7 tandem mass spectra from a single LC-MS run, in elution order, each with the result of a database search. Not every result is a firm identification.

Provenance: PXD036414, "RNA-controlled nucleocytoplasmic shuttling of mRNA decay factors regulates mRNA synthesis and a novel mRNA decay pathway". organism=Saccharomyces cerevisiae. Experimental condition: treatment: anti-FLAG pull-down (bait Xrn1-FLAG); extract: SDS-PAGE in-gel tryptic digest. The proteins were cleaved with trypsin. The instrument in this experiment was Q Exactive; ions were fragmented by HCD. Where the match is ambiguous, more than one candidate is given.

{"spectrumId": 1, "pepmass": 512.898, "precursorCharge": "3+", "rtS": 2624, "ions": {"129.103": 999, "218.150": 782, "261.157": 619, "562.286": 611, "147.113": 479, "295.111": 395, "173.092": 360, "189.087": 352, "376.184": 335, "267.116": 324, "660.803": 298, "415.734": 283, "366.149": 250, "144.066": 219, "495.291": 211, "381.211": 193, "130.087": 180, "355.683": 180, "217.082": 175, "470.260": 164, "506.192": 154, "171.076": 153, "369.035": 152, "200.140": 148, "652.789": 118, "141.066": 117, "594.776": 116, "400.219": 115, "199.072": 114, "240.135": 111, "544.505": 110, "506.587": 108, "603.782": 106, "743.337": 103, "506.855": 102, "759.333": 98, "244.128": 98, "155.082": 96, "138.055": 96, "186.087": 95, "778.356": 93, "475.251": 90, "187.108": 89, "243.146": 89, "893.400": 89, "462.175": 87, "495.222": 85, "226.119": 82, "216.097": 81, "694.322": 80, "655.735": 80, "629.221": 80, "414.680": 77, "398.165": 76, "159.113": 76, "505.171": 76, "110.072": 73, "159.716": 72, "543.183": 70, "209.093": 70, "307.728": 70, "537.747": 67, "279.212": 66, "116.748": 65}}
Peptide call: DTNEK(+57.02)NSESVDNK
Assignment confidence: tentative
Also possible: DTNE(+57.02)KNSESVDNK, speculative
The doubt is over which residue is modified.
What each peak is for the first candidate: {"y1": 147.113, "y2": 261.157, "y3": 376.184, "y4": 475.251, "y5": 562.286, "y7": 778.356, "y10 2+": 603.782, "y11 2+": 660.803, "b2": 217.082, "b6": 759.333, "y1-H2O": 129.103, "y1-NH3": 130.087, "y2-H2O": 243.146, "y2-NH3": 244.128, "y10-H2O 2+": 594.776, "b2-H2O": 199.072, "b7-H2O 2+": 414.680, "a2": 189.087}

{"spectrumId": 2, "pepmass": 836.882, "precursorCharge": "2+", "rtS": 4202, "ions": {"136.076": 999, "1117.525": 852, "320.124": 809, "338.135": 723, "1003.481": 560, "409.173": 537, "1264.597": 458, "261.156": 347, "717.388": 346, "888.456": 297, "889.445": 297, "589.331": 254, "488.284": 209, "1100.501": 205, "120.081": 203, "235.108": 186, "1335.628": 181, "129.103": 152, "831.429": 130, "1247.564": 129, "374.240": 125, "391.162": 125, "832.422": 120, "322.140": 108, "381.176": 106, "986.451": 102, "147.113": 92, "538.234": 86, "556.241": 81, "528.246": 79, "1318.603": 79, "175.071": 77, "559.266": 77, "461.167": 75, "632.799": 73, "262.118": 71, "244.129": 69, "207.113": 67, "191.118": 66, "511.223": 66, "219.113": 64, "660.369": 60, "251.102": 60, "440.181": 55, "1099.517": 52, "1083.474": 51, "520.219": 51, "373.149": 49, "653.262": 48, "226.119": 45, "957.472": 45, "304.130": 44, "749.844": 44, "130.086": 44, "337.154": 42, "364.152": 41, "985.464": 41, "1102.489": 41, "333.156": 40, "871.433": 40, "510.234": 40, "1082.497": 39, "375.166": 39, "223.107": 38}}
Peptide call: SSYAFNNGN(+0.98)GATNLNK
Assignment confidence: tentative
Also possible: SSYAFNN(+0.98)GNGATNLNK, tentative
The doubt is over which residue is modified.
Taxon: Saccharomyces cerevisiae
What each peak is for the first candidate: {"y1": 147.113, "y2": 261.156, "y3": 374.240, "y4": 488.284, "y5": 589.331, "y6": 660.369, "y7": 717.388, "y8": 832.422, "y9": 889.445, "y10": 1003.481, "y11": 1117.525, "y11 2+": 559.266, "y12": 1264.597, "y12 2+": 632.799, "y13": 1335.628, "y14 2+": 749.844, "b2": 175.071, "b3": 338.135, "b4": 409.173, "b5": 556.241, "y1-H2O": 129.103, "y1-NH3": 130.086, "y2-NH3": 244.129, "y9-H2O": 871.433, "y10-H2O": 985.464, "y10-NH3": 986.451, "y11-H2O": 1099.517, "y11-NH3": 1100.501, "y12-NH3": 1247.564, "y13-NH3": 1318.603, "b3-H2O": 320.124, "b4-H2O": 391.162, "b5-H2O": 538.234, "b6-NH3": 653.262, "a4": 381.176, "a5": 528.246, "AF-CO internal": 191.118, "YA-CO internal": 207.113, "AF internal": 219.113, "SY-CO internal": 223.107, "YA internal": 235.108, "SY internal": 251.102, "FN internal": 262.118, "SYA-H2O internal": 304.130, "SYA internal": 322.140, "AFN internal": 333.156, "F immonium": 120.081, "Y immonium": 136.076}

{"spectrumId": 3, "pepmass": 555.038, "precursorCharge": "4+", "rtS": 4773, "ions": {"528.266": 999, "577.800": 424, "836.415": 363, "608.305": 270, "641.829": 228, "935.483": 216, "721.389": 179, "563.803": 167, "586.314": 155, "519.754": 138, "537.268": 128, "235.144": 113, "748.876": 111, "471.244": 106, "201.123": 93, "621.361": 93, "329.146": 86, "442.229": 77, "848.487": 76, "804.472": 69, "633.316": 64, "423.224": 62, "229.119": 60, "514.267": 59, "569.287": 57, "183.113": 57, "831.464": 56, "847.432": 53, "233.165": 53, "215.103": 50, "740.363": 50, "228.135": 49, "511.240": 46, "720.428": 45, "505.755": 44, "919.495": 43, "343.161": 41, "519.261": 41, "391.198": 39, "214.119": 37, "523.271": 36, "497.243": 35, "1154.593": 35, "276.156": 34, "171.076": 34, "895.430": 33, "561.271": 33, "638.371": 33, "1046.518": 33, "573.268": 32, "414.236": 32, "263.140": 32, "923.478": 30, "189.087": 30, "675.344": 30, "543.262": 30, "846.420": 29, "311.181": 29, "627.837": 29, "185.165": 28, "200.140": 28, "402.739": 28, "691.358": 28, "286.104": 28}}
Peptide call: RPAQK(+57.02)SSENVQVDLANFEK
Assignment confidence: tentative
Also possible: (+57.02)-RPAQKSSENVQVDLANFEK, speculative
The doubt is over which residue is modified.
What each peak is for the first candidate: {"y2": 276.156, "y3": 423.224, "y4": 537.268, "y5": 608.305, "y6": 721.389, "y7": 836.415, "y8": 935.483, "b5": 638.371, "b8 2+": 471.244, "b9 2+": 528.266, "b10": 1154.593, "b10 2+": 577.800, "b11 2+": 641.829, "b12 2+": 691.358, "b13 2+": 748.876, "y4-H2O": 519.261, "y9-NH3": 1046.518, "y9-H2O 2+": 523.271, "b5-NH3 2+": 311.181, "b8-H2O": 923.478, "b9-NH3 2+": 519.754, "b10-NH3 2+": 569.287, "b11-NH3 2+": 633.316, "b13-NH3 2+": 740.363, "VQ-CO internal": 200.140, "DL-CO internal": 201.123, "NV internal": 214.119, "VD internal": 215.103, "VQ internal": 228.135, "DL internal": 229.119, "ENV internal": 343.161, "VQVD internal": 442.229}

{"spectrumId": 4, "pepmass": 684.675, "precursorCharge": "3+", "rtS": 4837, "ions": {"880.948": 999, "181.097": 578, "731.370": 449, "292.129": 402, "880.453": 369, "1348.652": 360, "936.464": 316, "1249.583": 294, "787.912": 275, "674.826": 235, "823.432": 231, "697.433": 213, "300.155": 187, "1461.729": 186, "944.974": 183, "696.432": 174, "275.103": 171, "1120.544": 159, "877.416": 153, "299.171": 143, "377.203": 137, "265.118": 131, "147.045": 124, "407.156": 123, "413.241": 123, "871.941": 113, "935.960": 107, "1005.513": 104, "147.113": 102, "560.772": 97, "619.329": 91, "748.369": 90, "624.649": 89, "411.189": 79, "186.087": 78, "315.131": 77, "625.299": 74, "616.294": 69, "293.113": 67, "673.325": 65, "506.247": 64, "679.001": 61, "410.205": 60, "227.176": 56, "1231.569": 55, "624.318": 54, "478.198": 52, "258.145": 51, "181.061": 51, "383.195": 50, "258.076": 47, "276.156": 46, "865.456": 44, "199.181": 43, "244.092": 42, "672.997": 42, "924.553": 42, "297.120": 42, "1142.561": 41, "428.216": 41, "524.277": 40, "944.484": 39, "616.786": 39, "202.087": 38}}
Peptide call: YQN(+0.98)AIIVEDKEELETEK
Assignment confidence: firm
Bond coverage: 16 of 16; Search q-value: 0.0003; Taxon: Saccharomyces cerevisiae
What each peak is: {"y1": 147.113, "y2": 276.156, "y3": 377.203, "y4": 506.247, "y5": 619.329, "y6": 748.369, "y7": 877.416, "y8": 1005.513, "y9": 1120.544, "y9 2+": 560.772, "y10": 1249.583, "y10 2+": 625.299, "y11": 1348.652, "y11 2+": 674.826, "y12": 1461.729, "y12 2+": 731.370, "y13 2+": 787.912, "y14 2+": 823.432, "y15 2+": 880.948, "y16 2+": 944.974, "b2": 292.129, "b3": 407.156, "b4": 478.198, "y2-H2O": 258.145, "y10-H2O": 1231.569, "y10-H2O 2+": 616.294, "y10-NH3 2+": 616.786, "y15-H2O 2+": 871.941, "y16-H2O 2+": 935.960, "y16-NH3 2+": 936.464, "b2-NH3": 275.103, "precursor-NH3 3+": 679.001, "II-CO internal": 199.181, "II internal": 227.176, "QN(+0.98) internal": 244.092, "N(+0.98)AI internal": 300.155, "QN(+0.98)A internal": 315.131, "N(+0.98)AII internal": 413.241, "QN(+0.98)AI internal": 428.216}

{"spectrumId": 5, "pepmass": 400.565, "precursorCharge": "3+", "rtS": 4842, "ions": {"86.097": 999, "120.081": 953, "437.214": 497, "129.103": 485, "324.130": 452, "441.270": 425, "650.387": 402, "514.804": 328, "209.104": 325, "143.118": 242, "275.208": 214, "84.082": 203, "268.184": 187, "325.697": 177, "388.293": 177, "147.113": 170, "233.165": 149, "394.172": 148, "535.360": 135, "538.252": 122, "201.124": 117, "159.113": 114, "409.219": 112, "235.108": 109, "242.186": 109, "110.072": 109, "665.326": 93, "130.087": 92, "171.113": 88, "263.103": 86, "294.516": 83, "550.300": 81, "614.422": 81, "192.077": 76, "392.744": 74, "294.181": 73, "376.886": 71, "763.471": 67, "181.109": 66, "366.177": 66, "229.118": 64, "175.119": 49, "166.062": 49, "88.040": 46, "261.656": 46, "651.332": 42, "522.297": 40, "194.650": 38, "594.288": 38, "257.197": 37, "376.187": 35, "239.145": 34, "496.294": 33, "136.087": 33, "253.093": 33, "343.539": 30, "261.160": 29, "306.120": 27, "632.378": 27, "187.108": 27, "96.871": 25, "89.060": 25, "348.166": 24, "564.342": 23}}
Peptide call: AHDLLN(+0.98)FIKK
Assignment confidence: firm
Bond coverage: 9 of 9; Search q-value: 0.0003; Taxon: Saccharomyces cerevisiae
What each peak is: {"y1": 147.113, "y2": 275.208, "y3": 388.293, "y3 2+": 194.650, "y4": 535.360, "y4 2+": 268.184, "y5": 650.387, "y5 2+": 325.697, "y6": 763.471, "y8 2+": 496.294, "y9 3+": 376.886, "b2": 209.104, "b3": 324.130, "b4": 437.214, "b5": 550.300, "b6": 665.326, "y1-H2O": 129.103, "y1-NH3": 130.087, "y2-H2O": 257.197, "b3-H2O": 306.120, "a2": 181.109, "a4": 409.219, "DL-CO internal": 201.124, "DL internal": 229.118, "FI-CO internal": 233.165, "N(+0.98)F-CO internal": 235.108, "IK internal": 242.186, "HD internal": 253.093, "FI internal": 261.160, "N(+0.98)F internal": 263.103, "HDL internal": 366.177, "LN(+0.98)F internal": 376.187, "K-NH3 immonium": 84.082, "L/I immonium": 86.097, "D immonium": 88.040, "H immonium": 110.072, "F immonium": 120.081}

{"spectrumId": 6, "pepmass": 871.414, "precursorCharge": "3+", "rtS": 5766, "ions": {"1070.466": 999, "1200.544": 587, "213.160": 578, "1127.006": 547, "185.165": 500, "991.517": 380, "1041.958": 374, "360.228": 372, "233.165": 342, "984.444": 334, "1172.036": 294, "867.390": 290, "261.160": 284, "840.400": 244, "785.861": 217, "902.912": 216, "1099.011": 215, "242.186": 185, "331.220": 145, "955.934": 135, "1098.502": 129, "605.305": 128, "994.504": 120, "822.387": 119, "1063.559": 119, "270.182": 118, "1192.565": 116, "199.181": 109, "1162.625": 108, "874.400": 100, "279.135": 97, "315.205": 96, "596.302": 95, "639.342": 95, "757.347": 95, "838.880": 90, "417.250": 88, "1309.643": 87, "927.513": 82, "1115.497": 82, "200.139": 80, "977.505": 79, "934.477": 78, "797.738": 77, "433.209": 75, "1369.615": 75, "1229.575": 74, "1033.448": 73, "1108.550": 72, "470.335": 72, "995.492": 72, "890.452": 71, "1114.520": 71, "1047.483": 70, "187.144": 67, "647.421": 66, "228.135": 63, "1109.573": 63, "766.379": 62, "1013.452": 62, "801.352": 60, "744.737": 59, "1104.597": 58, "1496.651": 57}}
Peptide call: VIFLGDYAYGGETTID(+57.02)GYSSDRR
Assignment confidence: tentative
Also possible: VIFLGDYAYGGE(+57.02)TTIDGYSSDRR, speculative
The doubt is over which residue is modified.
What each peak is for the first candidate: {"y2": 331.220, "y7": 840.400, "y13 2+": 757.347, "y14 2+": 785.861, "y15 2+": 867.390, "y16 2+": 902.912, "y17 2+": 984.444, "y18 2+": 1041.958, "y19 2+": 1070.466, "y20 2+": 1127.006, "y21 2+": 1200.544, "b2": 213.160, "b3": 360.228, "y7-H2O": 822.387, "y13-NH3": 1496.651, "y18-NH3 2+": 1033.448, "a2": 185.165, "IF-CO internal": 233.165, "IF internal": 261.160, "FLGD internal": 433.209}

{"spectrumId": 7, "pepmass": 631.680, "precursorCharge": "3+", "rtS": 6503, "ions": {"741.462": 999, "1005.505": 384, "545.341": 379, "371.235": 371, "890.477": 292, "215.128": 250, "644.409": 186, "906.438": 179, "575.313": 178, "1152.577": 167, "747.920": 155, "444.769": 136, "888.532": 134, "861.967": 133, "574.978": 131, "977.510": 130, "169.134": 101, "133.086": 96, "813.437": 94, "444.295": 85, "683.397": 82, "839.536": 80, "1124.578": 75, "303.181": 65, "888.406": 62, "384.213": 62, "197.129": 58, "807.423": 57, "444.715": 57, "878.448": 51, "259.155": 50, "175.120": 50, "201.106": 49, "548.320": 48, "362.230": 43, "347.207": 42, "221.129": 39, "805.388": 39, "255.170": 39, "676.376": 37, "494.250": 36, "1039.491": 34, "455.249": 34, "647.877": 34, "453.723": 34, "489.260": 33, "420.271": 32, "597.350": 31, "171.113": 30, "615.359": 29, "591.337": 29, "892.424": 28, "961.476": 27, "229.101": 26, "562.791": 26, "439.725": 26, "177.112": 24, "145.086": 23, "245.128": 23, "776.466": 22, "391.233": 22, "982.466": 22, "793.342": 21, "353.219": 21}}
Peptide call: no confident match